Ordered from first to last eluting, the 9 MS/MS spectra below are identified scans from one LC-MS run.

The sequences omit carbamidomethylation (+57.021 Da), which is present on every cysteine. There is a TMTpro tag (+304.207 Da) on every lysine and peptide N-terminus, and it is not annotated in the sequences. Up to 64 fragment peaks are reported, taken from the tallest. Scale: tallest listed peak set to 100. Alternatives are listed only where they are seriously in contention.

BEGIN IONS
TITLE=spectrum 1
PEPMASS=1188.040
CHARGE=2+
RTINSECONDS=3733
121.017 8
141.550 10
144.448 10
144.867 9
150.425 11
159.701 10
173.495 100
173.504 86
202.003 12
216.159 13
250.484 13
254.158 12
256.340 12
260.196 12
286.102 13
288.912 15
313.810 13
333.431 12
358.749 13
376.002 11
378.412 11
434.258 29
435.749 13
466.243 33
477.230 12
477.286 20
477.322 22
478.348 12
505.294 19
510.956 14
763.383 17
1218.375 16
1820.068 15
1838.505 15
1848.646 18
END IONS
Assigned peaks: [(466.243, "y3 +QYR"), (434.258, "b1 +E"), (505.294, "b2 +A"), (763.383, "b4 +EE")]
Putative peptide: EAEETQNSLQAECDQYR
Confidence in the match: 0.90
Modifications: only the fixed ones; Molecular formula: C90[13C]7H152N26[15N]2O39S; Monoisotopic mass: 2374.0668 Da; Share of listed intensity explained: 15%; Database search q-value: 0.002; Order taken from the database: T5-D14, Q15-R17

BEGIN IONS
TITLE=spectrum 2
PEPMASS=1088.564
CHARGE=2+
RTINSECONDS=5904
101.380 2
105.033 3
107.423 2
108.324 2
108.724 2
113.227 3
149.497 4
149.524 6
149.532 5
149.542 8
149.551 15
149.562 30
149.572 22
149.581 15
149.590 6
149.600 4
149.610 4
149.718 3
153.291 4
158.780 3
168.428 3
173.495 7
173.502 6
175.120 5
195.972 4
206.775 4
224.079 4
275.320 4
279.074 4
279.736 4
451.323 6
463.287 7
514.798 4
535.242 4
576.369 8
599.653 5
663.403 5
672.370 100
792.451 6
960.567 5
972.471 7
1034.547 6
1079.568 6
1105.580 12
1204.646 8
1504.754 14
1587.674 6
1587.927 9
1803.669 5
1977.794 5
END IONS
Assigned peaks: [(175.120, "y1 +R"), (672.370, "y6"), (972.471, "y10"), (463.287, "b2 +GT"), (576.369, "b3 +I"), (663.403, "b4 +S"), (792.451, "b5 +E"), (1034.547, "b7 +NQ"), (1105.580, "b8 +A"), (1204.646, "b9 +V"), (1504.754, "b13"), (1079.568, "p-H2O++")]
Putative peptide: GTISENQAVGAGDPASELR
Confidence in the match: 0.99
Modifications: only the fixed ones; Molecular formula: C84[13C]7H151N25[15N]2O34; Monoisotopic mass: 2175.1092 Da; Share of listed intensity explained: 44%; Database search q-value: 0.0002; Order taken from the database: G1-T2, N6-Q7, G10-D13, P14-L18

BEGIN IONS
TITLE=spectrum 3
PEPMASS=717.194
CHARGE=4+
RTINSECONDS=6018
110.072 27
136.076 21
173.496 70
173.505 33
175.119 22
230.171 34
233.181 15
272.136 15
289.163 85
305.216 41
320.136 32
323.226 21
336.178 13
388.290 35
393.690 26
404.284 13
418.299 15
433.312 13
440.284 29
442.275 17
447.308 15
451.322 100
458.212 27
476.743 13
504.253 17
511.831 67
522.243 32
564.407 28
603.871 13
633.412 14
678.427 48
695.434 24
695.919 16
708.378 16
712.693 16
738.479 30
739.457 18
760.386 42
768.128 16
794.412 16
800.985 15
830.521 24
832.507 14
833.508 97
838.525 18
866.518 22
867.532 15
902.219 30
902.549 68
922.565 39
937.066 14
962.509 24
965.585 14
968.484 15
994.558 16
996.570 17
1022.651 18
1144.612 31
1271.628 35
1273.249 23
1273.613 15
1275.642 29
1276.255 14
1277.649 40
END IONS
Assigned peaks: [(451.322, "y1 +K"), (564.407, "y2 +I"), (833.508, "y5 +PGD"), (633.412, "y6++ +K"), (738.479, "y8++ +PI"), (830.521, "y10++ +PS"), (922.565, "y12++ +PS"), (447.308, "b3++ +KGV"), (1022.651, "b4 +E"), (511.831, "b4++"), (603.871, "b6++ +PS"), (695.919, "b8++ +PS"), (800.985, "b10++ +PI"), (678.427, "b11+++ +K"), (768.128, "b14+++ +PGD"), (433.312, "y1-H2O"), (712.693, "p-H2O++++"), (305.216, "intact tag")]
Putative peptide: KGVEPSPSPIKPGDIK
Confidence in the match: 0.99
Modifications: only the fixed ones; Molecular formula: C106[13C]28H225N23[15N]8O35; Monoisotopic mass: 2864.7482 Da; Share of listed intensity explained: 34%; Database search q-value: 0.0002; Order taken from the database: K1-V3, P5-S6, P7-S8, P9-I10, P12-D14

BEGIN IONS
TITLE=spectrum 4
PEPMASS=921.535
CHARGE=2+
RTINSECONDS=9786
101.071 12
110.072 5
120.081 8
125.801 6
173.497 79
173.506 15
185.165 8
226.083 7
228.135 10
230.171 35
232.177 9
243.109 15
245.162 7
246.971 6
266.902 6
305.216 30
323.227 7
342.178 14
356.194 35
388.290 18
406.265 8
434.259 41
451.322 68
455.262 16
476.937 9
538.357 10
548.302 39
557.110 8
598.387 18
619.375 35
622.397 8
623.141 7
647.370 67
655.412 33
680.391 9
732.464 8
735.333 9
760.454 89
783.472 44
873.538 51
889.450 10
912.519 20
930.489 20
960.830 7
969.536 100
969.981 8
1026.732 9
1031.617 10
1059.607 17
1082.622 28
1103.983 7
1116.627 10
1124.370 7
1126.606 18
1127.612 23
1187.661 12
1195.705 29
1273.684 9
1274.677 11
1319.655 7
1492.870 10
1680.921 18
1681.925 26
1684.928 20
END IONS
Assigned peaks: [(451.322, "y1 +K"), (598.387, "y2 +F"), (655.412, "y3 +G"), (783.472, "y5 +GA"), (912.519, "y6 +E"), (969.536, "y7 +G"), (1082.622, "y8 +I"), (1195.705, "y9 +L"), (434.259, "b1 +E"), (548.302, "b2 +N"), (647.370, "b3 +V"), (760.454, "b4 +L"), (873.538, "b5 +I"), (1059.607, "b7 +GE"), (1116.627, "b8 +G"), (1187.661, "b9 +A"), (406.265, "a1"), (619.375, "a3"), (732.464, "a4"), (1031.617, "a7"), (120.081, "immonium F"), (305.216, "intact tag")]
Putative peptide: ENVLIGEGAGFK
Confidence in the match: 0.99
Modifications: only the fixed ones; Molecular formula: C71[13C]14H138N16[15N]4O24; Monoisotopic mass: 1841.0544 Da; Share of listed intensity explained: 57%; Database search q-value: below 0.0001; Order taken from the database: none

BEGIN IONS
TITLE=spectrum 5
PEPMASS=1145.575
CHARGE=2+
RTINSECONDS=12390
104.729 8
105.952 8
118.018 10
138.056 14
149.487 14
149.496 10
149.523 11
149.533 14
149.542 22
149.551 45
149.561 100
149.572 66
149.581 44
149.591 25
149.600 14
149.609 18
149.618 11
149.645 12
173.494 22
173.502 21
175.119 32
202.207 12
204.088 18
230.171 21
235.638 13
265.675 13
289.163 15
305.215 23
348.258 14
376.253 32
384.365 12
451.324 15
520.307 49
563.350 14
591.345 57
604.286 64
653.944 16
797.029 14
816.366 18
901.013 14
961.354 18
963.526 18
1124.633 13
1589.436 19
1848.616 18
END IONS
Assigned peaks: [(175.119, "y1 +R"), (289.163, "y2 +N"), (604.286, "y4 +WE"), (816.366, "y6 +PD"), (376.253, "b1 +A"), (520.307, "b3 +GS"), (591.345, "b4 +A"), (963.526, "b8"), (348.258, "a1"), (563.350, "a4"), (305.215, "intact tag")]
Putative peptide: AGSAPAFGPEALTPDWENR
Confidence in the match: 0.90
Modifications: only the fixed ones; Molecular formula: C96[13C]7H153N25[15N]2O32; Monoisotopic mass: 2289.1351 Da; Share of listed intensity explained: 32%; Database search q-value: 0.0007; Order taken from the database: G2-S3, P5-G8, P9-T13, P14-D15, W16-E17

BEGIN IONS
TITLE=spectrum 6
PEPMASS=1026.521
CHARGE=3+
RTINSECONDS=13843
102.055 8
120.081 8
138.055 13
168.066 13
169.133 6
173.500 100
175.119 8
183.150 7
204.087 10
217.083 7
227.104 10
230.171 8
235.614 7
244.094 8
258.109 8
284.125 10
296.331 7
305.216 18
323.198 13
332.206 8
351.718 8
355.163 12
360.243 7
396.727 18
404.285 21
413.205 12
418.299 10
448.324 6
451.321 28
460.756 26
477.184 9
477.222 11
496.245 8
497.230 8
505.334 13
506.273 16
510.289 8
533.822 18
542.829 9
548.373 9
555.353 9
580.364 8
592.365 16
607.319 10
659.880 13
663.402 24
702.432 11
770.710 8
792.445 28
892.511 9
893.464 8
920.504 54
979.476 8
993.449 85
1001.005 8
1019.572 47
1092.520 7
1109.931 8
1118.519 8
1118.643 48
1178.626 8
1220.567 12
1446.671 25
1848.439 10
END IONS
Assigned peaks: [(175.119, "y1 +R"), (506.273, "y4 +PSF"), (607.319, "y5 +T"), (993.449, "y8 +PCE"), (497.230, "y8++"), (1092.520, "y9 +V"), (1220.567, "y11 +GA"), (1446.671, "y13 +PE"), (404.285, "b1 +V"), (505.334, "b2 +T"), (592.365, "b3 +S"), (663.402, "b4 +A"), (792.445, "b5 +E"), (920.504, "b6 +Q"), (1019.572, "b7 +V"), (1118.643, "b8 +V"), (892.511, "a6"), (217.083, "int. DT"), (227.104, "int. PE"), (258.109, "int. EQ"), (284.125, "int. PEG"), (355.163, "int. PEGA"), (413.205, "int. PSLD"), (102.055, "immonium E"), (120.081, "immonium F"), (305.216, "intact tag")]
Putative peptide: VTSAEQVVPSLDTPEGAVPCETPSFR
Confidence in the match: 0.99
Modifications: only the fixed ones; Molecular formula: C127[13C]7H214N32[15N]2O46S; Monoisotopic mass: 3076.5348 Da; Share of listed intensity explained: 52%; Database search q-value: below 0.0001; Order taken from the database: P9-T13, P14-E15, G16-A17, P19-E21, P23-F25

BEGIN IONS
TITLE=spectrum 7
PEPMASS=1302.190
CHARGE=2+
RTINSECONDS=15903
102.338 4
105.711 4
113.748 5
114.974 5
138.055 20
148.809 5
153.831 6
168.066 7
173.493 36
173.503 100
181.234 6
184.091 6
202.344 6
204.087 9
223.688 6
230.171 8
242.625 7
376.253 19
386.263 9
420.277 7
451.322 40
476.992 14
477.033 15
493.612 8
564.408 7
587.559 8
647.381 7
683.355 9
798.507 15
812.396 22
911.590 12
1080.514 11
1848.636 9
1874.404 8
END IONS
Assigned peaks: [(451.322, "y1 +K"), (564.408, "y2 +I"), (798.507, "y4 +SF"), (911.590, "y5 +L"), (376.253, "b1 +A"), (683.355, "b3 +FC"), (812.396, "b4 +E"), (1080.514, "b7 +PGN")]
Putative peptide: AFCEPGNVENNGVLSFIK
Confidence in the match: 0.90
Modifications: only the fixed ones; Molecular formula: C104[13C]14H185N25[15N]4O34S; Monoisotopic mass: 2602.3711 Da; Share of listed intensity explained: 29%; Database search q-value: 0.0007; Order taken from the database: F2-C3, P5-N7, V8-V13, S15-F16

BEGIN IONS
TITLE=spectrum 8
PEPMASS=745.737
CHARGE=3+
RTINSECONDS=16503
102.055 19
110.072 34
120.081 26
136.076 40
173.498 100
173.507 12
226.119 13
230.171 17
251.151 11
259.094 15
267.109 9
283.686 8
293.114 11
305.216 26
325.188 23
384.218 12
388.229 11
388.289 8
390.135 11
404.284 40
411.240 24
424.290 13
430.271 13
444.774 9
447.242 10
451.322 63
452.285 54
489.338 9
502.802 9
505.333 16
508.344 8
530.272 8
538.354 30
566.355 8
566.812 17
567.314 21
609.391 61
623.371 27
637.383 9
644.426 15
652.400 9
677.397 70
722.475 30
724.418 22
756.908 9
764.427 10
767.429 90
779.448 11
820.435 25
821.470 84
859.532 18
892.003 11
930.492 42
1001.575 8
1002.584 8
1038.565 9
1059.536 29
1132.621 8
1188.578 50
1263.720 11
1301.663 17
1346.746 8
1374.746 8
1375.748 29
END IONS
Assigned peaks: [(451.322, "y1 +K"), (623.371, "y3 +GD"), (724.418, "y4 +T"), (821.470, "y5 +P"), (411.240, "y5++"), (404.284, "b1 +V"), (505.333, "b2 +T"), (652.400, "b3 +F"), (767.429, "b4 +D"), (930.492, "b5 +Y"), (1059.536, "b6 +E"), (1188.578, "b7 +E"), (1301.663, "b8 +L"), (102.055, "immonium E"), (120.081, "immonium F"), (136.076, "immonium Y"), (305.216, "intact tag")]
Putative peptide: VTFDYEELLPTGDK
Confidence in the match: 0.99
Modifications: only the fixed ones; Molecular formula: C90[13C]14H161N17[15N]4O32; Monoisotopic mass: 2234.1968 Da; Share of listed intensity explained: 42%; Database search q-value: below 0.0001; Order taken from the database: G12-D13
Likely interfering peptide: FPQPLNMLEHLASK [z=3] - y2 538.354, y3 609.391, b3 677.397, y4 722.475, y5 859.532, b6 1001.575, b7 1132.621, y9 1346.746, b9 1374.746

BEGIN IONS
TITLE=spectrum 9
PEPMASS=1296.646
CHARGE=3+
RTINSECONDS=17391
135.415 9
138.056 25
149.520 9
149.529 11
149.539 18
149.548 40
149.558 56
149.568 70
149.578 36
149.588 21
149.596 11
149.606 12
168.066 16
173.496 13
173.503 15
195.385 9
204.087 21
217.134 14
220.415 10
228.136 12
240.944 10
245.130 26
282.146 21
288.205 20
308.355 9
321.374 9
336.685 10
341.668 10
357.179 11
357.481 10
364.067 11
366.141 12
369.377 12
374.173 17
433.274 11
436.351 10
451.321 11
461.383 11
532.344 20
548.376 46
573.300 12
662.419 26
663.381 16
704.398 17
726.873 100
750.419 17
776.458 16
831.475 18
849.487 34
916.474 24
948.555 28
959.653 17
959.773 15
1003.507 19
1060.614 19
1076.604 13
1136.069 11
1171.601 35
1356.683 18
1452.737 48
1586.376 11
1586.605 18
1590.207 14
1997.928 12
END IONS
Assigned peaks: [(288.205, "y2 +LR"), (704.398, "y6"), (916.474, "y8 +PD"), (1003.507, "y9 +S"), (1171.601, "y11 +PA"), (1452.737, "y14 +PPS"), (726.873, "y14++"), (433.274, "b1 +Q"), (532.344, "b2 +V"), (663.381, "b3 +M"), (750.419, "b4 +S"), (849.487, "b5 +V"), (948.555, "b6 +V"), (1076.604, "b7 +Q"), (831.475, "b5-H2O"), (228.136, "int. AGV"), (282.146, "int. PPS"), (357.179, "int. EAGV"), (374.173, "int. PFE")]
Putative peptide: QVMSVVQDEESGLPFEAGVEPPSPASPDSVTELR
Confidence in the match: 0.90
Modifications: only the fixed ones; Molecular formula: C162[13C]7H268N40[15N]2O60S; Monoisotopic mass: 3886.9107 Da; Share of listed intensity explained: 38%; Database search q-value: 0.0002; Order taken from the database: D8-E20, P21-S23, P24-A25, P27-D28, S29-E32, L33-R34

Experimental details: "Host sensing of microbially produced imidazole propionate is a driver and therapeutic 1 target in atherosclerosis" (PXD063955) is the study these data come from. Taxonomy: Mus musculus. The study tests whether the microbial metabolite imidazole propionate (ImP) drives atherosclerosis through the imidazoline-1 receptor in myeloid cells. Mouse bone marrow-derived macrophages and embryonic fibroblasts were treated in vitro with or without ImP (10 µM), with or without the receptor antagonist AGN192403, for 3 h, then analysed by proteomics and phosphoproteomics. Digestion enzyme: trypsin. The measurements used Orbitrap Fusion as the mass spectrometer and HCD for fragmentation.